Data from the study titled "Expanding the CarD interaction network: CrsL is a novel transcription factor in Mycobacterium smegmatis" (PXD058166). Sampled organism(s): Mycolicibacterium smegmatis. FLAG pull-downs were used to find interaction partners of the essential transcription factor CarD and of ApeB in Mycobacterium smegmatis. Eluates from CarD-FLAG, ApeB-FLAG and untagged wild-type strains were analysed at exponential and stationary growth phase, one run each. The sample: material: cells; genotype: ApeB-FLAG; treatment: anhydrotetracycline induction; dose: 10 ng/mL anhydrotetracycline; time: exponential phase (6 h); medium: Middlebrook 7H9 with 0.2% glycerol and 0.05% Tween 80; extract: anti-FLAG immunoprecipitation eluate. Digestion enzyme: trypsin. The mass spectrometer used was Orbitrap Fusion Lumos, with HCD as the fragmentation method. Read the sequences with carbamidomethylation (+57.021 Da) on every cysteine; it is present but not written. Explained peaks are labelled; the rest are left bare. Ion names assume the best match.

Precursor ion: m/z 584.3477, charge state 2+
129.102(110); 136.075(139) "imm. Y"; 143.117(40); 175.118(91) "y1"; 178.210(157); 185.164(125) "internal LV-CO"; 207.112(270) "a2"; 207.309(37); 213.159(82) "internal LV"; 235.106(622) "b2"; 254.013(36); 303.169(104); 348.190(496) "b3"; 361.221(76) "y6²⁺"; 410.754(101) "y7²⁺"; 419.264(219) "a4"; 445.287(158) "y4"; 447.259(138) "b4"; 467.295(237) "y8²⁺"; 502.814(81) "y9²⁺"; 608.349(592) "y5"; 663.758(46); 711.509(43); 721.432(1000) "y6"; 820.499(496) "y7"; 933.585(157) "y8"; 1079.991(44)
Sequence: YALVIYAAKR
Match confidence: 99%
Chemical formula: C56H90N14O13
Mass error: -0.3 ppm
Bond coverage: 7 of 9
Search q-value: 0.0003